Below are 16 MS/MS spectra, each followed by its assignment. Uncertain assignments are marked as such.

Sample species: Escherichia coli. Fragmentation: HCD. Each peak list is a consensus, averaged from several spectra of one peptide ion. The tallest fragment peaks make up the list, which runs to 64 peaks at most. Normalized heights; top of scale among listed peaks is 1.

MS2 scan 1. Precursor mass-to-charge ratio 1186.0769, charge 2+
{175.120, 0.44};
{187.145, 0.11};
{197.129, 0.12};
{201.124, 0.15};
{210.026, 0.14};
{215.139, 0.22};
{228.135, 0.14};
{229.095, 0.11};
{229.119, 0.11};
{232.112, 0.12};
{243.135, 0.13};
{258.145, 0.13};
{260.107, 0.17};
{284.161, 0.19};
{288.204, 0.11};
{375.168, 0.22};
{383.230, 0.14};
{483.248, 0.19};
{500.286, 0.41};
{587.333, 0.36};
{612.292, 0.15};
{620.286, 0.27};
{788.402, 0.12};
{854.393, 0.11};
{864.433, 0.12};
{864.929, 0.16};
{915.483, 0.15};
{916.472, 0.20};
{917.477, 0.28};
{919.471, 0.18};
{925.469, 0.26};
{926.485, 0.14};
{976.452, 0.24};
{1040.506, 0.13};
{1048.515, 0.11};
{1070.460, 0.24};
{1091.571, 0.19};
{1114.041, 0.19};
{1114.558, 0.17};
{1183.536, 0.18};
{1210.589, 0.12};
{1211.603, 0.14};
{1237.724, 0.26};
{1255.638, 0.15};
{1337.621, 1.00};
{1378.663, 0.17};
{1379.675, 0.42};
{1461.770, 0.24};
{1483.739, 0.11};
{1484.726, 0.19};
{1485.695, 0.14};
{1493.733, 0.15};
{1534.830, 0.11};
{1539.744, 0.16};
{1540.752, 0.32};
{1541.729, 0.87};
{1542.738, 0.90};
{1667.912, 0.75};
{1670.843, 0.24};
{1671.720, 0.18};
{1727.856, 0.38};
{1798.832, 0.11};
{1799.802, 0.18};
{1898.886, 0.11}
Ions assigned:
mz,ion
175.12,y1
587.33,y5
788.40,y7
925.47,y8
1040.51,y9
1483.74,y13
1727.86,y15
864.43,y15++
229.12,b2
201.12,a2
864.93,y15++ isotope
926.49,y8 isotope
1484.73,y13 isotope
Plausible peptides:
#1 IDWQTPFTQTLDHSNPPFAR - 0.90

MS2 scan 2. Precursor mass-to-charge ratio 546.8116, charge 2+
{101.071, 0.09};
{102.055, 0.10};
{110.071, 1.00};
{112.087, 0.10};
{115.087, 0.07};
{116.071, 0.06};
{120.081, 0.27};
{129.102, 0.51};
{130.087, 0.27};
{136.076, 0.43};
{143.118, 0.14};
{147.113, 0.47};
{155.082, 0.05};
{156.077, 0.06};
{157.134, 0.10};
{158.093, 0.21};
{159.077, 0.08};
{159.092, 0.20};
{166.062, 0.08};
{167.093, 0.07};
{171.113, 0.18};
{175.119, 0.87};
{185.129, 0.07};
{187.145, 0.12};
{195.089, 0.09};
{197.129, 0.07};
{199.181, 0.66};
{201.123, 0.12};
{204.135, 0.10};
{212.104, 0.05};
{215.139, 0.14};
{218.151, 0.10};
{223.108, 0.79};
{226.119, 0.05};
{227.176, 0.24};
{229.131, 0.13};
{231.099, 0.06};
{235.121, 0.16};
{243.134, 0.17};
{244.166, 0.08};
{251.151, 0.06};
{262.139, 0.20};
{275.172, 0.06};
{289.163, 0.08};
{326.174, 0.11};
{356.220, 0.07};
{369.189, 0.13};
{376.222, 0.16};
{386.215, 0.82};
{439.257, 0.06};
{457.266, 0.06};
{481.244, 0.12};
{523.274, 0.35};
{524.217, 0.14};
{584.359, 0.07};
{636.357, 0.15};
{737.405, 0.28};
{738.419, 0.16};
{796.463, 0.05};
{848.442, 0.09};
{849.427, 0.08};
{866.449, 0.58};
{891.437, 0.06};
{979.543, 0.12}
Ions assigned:
mz,ion
175.12,y1
289.16,y3
386.22,y4
523.27,y5
262.14,y5++
636.36,y6
737.41,y7
866.45,y8
979.54,y9
227.18,b2
356.22,b3
457.27,b4
158.09,y1-NH3
369.19,y4-NH3
848.44,y8-H2O
849.43,y8-NH3
439.26,b4-H2O
199.18,a2
155.08,internal PG
187.15,internal TL-CO
197.13,internal TL-H2O
212.10,internal PGG
215.14,internal TL
231.10,internal ET
235.12,internal HP
243.13,internal IE
251.15,internal LH
481.24,internal ETLH
102.06,imm(E)
110.07,imm(H)
112.09,imm(R-NH3)
738.42,y7 isotope
Plausible peptides:
#1 IIETLHPGGR - 0.99

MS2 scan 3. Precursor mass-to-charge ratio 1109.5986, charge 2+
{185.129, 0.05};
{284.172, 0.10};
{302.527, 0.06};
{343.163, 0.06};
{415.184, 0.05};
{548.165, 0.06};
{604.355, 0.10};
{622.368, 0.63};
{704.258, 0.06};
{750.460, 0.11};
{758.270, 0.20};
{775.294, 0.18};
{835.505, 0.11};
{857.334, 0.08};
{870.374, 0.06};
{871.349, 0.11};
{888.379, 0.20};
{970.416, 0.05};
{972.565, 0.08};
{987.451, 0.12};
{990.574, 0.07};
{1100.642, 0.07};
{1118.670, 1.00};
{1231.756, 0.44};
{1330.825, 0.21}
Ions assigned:
mz,ion
284.17,y2
622.37,y5
750.46,y6
1118.67,y10
1231.76,y11
1330.83,y12
185.13,b2
415.18,b4
775.29,b7
888.38,b8
987.45,b9
758.27,b7-NH3
870.37,b8-H2O
871.35,b8-NH3
970.42,b9-NH3
343.16,internal DNL
Plausible peptides:
#1 IADDMDNLVLPASLKPLQHK - 0.90

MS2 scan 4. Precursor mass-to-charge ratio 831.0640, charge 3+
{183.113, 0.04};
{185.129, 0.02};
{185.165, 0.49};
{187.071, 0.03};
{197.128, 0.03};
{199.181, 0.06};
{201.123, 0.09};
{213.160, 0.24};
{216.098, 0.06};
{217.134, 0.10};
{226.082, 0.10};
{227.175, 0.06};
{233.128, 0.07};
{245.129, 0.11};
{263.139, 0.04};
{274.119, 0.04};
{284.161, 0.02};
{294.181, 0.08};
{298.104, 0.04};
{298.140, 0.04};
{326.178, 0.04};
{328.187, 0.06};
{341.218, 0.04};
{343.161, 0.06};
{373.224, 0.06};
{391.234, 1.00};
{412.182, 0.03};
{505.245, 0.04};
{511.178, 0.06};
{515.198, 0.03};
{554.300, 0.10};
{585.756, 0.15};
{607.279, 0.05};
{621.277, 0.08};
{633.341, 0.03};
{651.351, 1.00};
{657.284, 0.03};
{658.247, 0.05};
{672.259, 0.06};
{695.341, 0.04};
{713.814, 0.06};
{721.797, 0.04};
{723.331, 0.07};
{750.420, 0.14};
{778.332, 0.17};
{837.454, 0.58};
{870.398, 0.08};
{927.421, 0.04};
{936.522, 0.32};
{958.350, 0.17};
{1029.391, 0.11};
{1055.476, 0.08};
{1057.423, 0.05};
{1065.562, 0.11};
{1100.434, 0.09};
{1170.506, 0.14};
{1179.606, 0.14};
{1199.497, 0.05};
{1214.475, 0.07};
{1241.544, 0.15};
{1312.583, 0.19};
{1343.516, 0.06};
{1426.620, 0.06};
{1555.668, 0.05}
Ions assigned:
mz,ion
294.18,y2
391.23,y3
554.30,y4
651.35,y5
326.18,y5++
750.42,y6
837.45,y7
936.52,y8
1065.56,y9
1179.61,y10
213.16,b2
328.19,b3
723.33,b6
870.40,b7
927.42,b8
1055.48,b9
1170.51,b10
585.76,b10++
1241.54,b11
621.28,b11++
1312.58,b12
1426.62,b13
713.81,b13++
1555.67,b14
778.33,b14++
373.22,y3-H2O
185.17,a2
695.34,a6
187.07,internal DA
197.13,internal VP
217.13,internal PF-CO
245.13,internal PF
284.16,internal SVP
343.16,internal NEV
505.25,internal PYPF
511.18,internal DEEH
Plausible peptides:
#1 IVDEEHFGQDAANEVSVPYPFK - 0.99

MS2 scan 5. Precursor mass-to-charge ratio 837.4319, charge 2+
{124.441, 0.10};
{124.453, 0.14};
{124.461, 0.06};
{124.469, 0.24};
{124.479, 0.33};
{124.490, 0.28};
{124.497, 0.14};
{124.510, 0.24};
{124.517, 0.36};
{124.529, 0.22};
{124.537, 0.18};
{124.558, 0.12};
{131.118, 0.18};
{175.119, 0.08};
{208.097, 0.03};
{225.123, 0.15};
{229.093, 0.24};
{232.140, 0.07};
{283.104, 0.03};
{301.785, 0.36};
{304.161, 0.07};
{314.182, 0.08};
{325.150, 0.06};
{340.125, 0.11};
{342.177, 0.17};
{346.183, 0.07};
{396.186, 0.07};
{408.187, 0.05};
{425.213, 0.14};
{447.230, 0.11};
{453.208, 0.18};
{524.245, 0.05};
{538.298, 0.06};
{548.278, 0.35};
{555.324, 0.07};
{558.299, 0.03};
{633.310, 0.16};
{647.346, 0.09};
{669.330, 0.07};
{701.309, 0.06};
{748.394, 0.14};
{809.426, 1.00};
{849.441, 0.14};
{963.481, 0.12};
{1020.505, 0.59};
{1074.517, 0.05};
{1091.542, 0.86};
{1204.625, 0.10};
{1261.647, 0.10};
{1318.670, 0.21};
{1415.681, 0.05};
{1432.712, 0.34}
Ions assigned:
mz,ion
175.12,y1
232.14,y2
346.18,y3
447.23,y4
548.28,y5
647.35,y6
748.39,y7
849.44,y8
963.48,y9
1020.51,y10
1091.54,y11
1204.63,y12
1261.65,y13
1318.67,y14
1432.71,y15
1074.52,y11-NH3
1415.68,y15-NH3
225.12,b2-NH3
396.19,b4-NH3
453.21,b5-NH3
229.09,internal NGG
342.18,internal NGGI
Plausible peptides:
#1 IQNGGIAGNTTVTTNGR - 0.99

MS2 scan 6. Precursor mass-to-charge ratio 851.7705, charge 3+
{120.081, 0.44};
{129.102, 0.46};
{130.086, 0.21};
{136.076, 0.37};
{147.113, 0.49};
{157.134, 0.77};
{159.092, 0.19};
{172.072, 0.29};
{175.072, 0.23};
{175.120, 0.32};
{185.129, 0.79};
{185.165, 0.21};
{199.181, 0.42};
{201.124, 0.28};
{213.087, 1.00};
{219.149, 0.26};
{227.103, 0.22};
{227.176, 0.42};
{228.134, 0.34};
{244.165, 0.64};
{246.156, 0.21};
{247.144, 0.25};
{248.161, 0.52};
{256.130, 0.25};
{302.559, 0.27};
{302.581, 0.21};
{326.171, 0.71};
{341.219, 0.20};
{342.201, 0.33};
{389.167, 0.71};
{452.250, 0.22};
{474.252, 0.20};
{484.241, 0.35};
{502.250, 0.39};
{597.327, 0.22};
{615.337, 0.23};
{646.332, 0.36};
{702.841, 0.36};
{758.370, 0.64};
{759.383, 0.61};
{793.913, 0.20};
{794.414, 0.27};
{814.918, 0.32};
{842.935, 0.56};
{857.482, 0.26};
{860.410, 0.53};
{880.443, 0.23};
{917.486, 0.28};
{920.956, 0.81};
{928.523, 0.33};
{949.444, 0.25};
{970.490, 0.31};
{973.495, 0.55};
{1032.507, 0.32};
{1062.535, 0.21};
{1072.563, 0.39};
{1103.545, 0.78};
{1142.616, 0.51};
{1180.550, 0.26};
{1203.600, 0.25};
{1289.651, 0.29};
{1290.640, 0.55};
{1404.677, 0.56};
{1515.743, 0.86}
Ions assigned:
mz,ion
147.11,y1
244.17,y2
646.33,y6
880.44,y8
1180.55,y12
227.18,b2
949.44,b8
1062.54,b9
129.10,y1-H2O
130.09,y1-NH3
793.91,y16-H2O++
794.41,y16-NH3++
199.18,a2
136.08,imm(Y)
Plausible peptides:
#1 IIESEVYDLVIVDGGAYASESVPK - 0.90

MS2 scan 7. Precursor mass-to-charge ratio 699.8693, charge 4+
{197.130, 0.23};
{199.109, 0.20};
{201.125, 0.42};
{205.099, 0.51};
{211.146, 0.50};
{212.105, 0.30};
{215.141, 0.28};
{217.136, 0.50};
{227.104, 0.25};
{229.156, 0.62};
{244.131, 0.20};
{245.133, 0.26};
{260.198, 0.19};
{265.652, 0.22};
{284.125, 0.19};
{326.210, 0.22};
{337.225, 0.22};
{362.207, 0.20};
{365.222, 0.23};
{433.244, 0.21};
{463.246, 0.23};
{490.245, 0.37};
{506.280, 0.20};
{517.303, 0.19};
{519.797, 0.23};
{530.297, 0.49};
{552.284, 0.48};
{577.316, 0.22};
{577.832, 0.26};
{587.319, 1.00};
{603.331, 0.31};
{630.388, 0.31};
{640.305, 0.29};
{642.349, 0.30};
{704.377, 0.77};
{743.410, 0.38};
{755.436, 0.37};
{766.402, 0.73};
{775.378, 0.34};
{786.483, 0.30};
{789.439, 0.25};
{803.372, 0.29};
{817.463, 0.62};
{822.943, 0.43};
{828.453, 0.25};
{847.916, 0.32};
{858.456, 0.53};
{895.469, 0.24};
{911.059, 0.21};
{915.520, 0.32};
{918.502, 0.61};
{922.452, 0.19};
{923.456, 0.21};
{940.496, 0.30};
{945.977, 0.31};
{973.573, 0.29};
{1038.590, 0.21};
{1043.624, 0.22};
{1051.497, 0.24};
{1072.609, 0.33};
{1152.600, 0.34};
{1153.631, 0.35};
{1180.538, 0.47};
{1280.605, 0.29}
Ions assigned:
mz,ion
260.20,y2
517.30,y4
630.39,y5
786.48,y7
915.52,y8
1043.62,y9
766.40,y13++
822.94,y14++
858.46,y15++
755.44,b7
918.50,b8
1152.60,b10
577.83,y10-H2O++
642.35,y11-H2O++
201.13,a2
Plausible peptides:
#1 IDLGKEVYYALTEEEKEGVLEQLK - 0.99

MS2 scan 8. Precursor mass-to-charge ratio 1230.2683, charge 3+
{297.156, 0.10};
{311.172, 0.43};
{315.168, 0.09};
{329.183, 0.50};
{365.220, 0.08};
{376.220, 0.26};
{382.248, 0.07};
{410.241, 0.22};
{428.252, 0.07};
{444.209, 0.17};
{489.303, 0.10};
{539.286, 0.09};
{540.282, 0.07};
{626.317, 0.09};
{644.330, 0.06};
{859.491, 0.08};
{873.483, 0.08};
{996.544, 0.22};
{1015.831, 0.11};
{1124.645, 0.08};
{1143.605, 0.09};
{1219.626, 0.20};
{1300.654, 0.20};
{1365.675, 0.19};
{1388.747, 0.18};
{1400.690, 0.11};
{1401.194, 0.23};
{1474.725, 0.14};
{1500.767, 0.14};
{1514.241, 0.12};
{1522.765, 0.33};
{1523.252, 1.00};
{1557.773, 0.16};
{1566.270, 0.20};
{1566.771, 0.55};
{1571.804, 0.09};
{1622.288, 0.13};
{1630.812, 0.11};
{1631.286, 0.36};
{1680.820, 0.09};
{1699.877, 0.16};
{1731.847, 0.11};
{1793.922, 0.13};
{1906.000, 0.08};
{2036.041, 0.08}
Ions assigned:
mz,ion
376.22,y3
489.30,y4
859.49,y7
996.54,y8
1124.65,y9
1388.75,y11
1793.92,y14
2036.04,y16
1219.63,y20++
1365.68,y22++
1401.19,y23++
1474.73,y24++
1523.25,y25++
1566.77,y26++
1631.29,y27++
1680.82,y28++
329.18,b3
428.25,b4
644.33,b6
1500.77,y12-NH3
1514.24,y25-H2O++
1557.77,y26-H2O++
1622.29,y27-H2O++
311.17,b3-H2O
410.24,b4-H2O
539.29,b5-H2O
626.32,b6-H2O
297.16,internal NTV-H2O
315.17,internal NTV
444.21,internal NTVE
Plausible peptides:
#1 INTVESPFAEYSSLDELFQ[+0.9840]ETYKHEQLITQK - 0.99

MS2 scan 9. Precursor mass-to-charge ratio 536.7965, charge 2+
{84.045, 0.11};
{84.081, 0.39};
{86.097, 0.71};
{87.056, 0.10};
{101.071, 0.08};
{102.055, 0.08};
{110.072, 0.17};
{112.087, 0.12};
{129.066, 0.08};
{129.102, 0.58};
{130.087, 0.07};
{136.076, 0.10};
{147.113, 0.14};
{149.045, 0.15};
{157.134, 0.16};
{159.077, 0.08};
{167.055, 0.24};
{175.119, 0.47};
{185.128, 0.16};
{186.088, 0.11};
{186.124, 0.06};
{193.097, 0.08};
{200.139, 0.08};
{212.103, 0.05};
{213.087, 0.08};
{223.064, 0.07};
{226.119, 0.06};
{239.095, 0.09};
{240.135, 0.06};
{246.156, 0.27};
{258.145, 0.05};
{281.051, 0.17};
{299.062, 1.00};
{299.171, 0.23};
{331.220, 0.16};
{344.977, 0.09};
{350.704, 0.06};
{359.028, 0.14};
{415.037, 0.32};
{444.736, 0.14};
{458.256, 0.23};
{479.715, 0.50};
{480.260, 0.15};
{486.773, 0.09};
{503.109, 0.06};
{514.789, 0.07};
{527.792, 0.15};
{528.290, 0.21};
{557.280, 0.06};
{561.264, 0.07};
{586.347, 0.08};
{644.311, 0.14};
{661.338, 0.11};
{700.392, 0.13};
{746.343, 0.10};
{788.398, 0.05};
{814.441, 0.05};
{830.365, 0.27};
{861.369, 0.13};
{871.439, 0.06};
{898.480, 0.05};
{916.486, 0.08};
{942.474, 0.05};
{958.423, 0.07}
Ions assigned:
mz,ion
175.12,y1
331.22,y2
661.34,y6
444.74,y8++
185.13,b2
299.17,b3
898.48,b9
557.28,y5-NH3
644.31,y6-NH3
871.44,y8-NH3
942.47,y9-NH3
157.13,a2
527.79,precursor-H2O++
240.14,internal LSG-H2O
258.15,internal LSG
84.05,imm(E-H2O)
86.10,imm(L/I)
87.06,imm(N)
102.06,imm(E)
112.09,imm(R-NH3)
Plausible peptides:
#1 IANLSGGERR - 0.99

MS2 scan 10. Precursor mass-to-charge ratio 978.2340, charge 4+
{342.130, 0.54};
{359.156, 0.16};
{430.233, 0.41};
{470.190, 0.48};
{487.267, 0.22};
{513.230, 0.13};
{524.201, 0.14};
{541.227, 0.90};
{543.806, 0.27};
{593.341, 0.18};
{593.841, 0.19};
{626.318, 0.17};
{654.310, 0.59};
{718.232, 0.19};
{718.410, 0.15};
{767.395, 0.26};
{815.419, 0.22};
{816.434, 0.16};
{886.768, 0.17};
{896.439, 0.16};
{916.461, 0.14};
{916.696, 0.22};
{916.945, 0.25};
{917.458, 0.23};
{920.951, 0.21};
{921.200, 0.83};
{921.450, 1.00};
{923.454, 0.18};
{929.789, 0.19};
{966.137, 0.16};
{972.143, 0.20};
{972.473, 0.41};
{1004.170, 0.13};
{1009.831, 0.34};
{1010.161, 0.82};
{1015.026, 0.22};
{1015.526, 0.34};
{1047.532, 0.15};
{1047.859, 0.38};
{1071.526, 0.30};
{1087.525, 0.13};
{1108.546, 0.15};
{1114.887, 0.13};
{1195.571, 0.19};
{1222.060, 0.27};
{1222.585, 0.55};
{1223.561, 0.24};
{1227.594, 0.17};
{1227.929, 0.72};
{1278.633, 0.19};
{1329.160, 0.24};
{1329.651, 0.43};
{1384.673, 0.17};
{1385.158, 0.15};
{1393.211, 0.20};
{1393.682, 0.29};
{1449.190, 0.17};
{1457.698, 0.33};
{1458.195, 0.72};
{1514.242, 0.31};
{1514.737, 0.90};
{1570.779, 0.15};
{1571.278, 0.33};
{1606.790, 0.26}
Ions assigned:
mz,ion
487.27,y10++
543.81,y11++
593.34,y12++
718.41,y14++
654.31,b6
767.40,b7
626.32,a6
593.84,y12++ isotope
Plausible peptides:
#1 IPDEQAIIEQTLC[+57.0215]ELVDEMSC[+57.0215]HLVLTTGGTGPARR - 0.60
#2 something else - 0.40

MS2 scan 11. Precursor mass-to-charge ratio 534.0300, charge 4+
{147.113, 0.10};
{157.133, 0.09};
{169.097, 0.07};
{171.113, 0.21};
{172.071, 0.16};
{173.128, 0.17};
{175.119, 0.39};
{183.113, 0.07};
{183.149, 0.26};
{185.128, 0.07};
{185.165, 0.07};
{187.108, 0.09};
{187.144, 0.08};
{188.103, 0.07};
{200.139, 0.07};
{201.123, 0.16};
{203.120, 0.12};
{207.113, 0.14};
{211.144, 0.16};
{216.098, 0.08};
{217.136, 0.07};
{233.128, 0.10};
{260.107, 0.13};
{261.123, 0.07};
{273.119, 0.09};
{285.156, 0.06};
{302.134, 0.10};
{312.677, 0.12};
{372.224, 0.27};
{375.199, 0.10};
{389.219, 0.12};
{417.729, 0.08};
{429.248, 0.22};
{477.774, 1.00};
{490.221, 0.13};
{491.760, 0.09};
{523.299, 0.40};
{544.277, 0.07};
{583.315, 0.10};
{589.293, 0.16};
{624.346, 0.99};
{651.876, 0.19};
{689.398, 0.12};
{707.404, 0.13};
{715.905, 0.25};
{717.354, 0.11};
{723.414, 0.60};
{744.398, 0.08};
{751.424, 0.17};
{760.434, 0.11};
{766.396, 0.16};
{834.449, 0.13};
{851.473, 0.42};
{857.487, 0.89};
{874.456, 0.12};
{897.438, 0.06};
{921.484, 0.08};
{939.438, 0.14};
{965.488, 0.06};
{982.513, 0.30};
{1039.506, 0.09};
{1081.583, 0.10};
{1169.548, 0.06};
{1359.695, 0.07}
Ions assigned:
mz,ion
175.12,y1
523.30,y4
624.35,y5
312.68,y5++
723.41,y6
851.47,y7
982.51,y8
491.76,y8++
1081.58,y9
1359.70,y11
744.40,y12++
874.46,y14++
171.11,b2
285.16,b3
921.48,b8
417.73,y7-NH3++
965.49,y8-NH3
273.12,internal GNT
389.22,internal PYK
490.22,internal MVMQ
766.40,internal PYKFMV
Plausible peptides:
#1 IGNTPYKFMVMQVTGYKR - 0.99

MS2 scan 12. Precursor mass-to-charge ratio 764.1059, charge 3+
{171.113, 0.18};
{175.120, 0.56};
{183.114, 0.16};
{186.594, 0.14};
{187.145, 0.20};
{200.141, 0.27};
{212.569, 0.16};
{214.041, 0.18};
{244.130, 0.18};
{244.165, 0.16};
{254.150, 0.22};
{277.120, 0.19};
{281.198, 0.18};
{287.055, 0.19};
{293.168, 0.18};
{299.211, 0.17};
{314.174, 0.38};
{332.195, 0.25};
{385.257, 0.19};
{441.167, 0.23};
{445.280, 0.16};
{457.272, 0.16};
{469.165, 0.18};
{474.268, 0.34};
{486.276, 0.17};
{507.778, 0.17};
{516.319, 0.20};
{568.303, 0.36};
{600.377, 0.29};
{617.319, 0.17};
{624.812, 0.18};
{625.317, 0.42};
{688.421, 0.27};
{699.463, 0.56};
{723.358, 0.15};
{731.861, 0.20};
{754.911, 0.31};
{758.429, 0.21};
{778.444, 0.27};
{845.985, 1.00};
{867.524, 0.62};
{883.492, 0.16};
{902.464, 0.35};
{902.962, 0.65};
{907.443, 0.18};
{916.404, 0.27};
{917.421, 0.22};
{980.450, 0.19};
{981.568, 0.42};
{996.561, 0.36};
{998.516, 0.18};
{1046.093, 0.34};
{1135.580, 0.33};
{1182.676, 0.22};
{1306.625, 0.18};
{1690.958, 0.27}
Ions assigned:
mz,ion
175.12,y1
385.26,y3
867.52,y7
981.57,y8
1690.96,y15
845.99,y15++
996.56,y18++
1046.09,y19++
200.14,b2
299.21,b3
600.38,b6
883.49,b9
183.11,b2-NH3
281.20,b3-H2O
758.43,precursor-NH3+++
Plausible peptides:
#1 KAVSTLPADVQAKNPWAKPLR - 0.90

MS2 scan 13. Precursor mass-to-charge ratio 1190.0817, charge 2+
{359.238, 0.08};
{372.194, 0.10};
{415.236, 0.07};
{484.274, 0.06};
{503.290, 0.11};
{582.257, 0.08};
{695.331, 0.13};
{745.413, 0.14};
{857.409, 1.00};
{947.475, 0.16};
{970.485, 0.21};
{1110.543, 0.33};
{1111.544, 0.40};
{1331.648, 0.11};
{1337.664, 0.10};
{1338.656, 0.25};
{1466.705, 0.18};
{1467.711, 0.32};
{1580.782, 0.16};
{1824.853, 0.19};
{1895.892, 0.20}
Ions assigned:
mz,ion
503.29,y4
745.41,y6
947.48,y8
1110.54,y9
1338.66,y11
1467.71,y12
1580.78,y13
1824.85,y15
1895.89,y16
484.27,b4
1111.54,y9 isotope
Plausible peptides:
#1 IEQLADEIEN[+0.9840]IYSDLEQLSR - 0.90

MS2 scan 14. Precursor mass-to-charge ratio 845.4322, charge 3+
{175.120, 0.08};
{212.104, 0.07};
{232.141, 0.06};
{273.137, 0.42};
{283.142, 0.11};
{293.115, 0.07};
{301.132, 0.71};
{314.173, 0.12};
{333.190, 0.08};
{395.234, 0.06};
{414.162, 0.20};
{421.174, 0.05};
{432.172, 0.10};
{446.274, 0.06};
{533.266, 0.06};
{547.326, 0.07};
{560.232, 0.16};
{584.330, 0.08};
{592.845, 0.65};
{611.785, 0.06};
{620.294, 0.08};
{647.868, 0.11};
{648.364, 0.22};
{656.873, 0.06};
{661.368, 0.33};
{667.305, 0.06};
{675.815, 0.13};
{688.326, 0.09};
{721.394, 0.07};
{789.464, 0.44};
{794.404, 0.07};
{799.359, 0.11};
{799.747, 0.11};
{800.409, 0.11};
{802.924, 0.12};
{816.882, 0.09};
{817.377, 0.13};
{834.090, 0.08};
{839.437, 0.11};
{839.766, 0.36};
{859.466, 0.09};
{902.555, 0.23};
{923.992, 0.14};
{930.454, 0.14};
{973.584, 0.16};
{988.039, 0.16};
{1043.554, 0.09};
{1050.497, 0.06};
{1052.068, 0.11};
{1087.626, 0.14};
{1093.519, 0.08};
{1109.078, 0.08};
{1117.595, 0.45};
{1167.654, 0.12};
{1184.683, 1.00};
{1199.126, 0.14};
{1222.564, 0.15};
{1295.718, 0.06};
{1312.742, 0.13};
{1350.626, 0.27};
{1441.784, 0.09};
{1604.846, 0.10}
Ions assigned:
mz,ion
175.12,y1
232.14,y2
333.19,y3
446.27,y4
547.33,y5
661.37,y6
789.46,y7
395.23,y7++
902.56,y8
973.58,y9
1087.63,y10
1184.68,y11
592.85,y11++
1312.74,y12
656.87,y12++
1441.78,y13
721.39,y13++
1604.85,y14
802.92,y14++
859.47,y15++
923.99,y16++
988.04,y17++
1052.07,y18++
1117.60,y19++
1199.13,y20++
799.75,y20+++
301.13,b2
432.17,b3
560.23,b4
688.33,b5
817.38,b6
930.45,b7
1093.52,b8
1222.56,b9
611.79,b9++
1350.63,b10
675.82,b10++
816.88,b13++
1167.65,y11-NH3
584.33,y11-NH3++
1295.72,y12-NH3
647.87,y12-H2O++
648.36,y12-NH3++
1043.55,y18-NH3++
1109.08,y19-NH3++
414.16,b3-H2O
799.36,b6-H2O
667.31,b10-NH3++
273.14,a2
839.44,precursor-H2O+++
839.77,precursor-NH3+++
212.10,internal PN
283.14,internal PNA
293.12,internal YE
421.17,internal YEQ
Plausible peptides:
#1 HYMQKEIYEQPNAIKNTLTGR - 0.99

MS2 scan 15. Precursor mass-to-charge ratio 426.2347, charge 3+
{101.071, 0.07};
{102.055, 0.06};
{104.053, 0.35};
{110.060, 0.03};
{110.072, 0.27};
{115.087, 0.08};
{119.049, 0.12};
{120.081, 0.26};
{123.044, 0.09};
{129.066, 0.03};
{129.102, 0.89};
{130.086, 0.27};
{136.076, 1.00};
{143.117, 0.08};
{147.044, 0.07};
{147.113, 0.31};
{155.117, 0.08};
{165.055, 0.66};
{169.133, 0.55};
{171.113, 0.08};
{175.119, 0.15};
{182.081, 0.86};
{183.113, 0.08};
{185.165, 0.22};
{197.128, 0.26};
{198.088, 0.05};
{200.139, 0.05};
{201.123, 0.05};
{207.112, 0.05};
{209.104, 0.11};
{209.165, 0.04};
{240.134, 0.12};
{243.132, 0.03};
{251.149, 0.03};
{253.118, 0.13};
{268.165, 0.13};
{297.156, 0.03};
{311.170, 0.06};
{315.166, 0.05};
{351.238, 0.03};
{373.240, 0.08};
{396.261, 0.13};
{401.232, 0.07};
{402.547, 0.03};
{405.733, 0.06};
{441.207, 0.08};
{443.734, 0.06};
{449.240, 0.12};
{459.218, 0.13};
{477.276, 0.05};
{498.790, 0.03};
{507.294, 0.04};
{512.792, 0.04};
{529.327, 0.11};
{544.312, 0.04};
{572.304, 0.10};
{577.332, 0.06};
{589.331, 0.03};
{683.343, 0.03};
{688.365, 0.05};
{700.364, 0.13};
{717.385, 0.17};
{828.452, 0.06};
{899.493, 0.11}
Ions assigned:
mz,ion
182.08,y1
253.12,y2
449.24,y4
577.33,y5
200.14,b2
315.17,b3
459.22,b5
572.30,b6
700.36,b7
828.45,b8
512.79,b10++
688.37,y6-NH3
401.23,y7-NH3++
183.11,b2-NH3
297.16,b3-H2O
441.21,b5-H2O
544.31,a6
268.17,internal PVA
396.26,internal KPVA
101.07,imm(Q)
136.08,imm(Y)
Plausible peptides:
#1 KADGSLQKPVAY - 0.99

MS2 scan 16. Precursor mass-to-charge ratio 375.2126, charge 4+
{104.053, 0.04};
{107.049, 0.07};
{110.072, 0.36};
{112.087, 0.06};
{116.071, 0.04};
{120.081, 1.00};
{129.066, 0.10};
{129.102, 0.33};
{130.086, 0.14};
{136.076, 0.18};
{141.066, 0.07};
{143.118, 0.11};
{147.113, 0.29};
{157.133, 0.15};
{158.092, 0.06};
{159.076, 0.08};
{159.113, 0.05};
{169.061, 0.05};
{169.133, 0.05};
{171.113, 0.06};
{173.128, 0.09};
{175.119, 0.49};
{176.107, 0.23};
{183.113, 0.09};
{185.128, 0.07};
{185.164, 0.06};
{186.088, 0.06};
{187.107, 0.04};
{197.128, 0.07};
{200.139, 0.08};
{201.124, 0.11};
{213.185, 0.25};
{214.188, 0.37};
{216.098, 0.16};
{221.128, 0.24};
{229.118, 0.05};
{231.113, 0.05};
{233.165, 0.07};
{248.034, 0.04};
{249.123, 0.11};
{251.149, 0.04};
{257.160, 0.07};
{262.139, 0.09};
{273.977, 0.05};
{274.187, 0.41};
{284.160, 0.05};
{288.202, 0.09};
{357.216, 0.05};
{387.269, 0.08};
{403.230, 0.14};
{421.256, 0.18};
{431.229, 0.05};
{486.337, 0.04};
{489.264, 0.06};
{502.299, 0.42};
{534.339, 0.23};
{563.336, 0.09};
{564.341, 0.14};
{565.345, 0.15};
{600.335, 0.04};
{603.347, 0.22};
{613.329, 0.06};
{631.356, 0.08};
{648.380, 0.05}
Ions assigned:
mz,ion
175.12,y1
600.34,y11++
171.11,b2
158.09,y1-NH3
357.22,b7-H2O++
143.12,a2
110.07,imm(H)
112.09,imm(R-NH3)
Plausible peptides:
#1 IGQPVVHLEHGVGR - 0.60
#2 LIQDYLGHRNIR - 0.05
#3 something else - 0.35
The evidence is split between these peptides.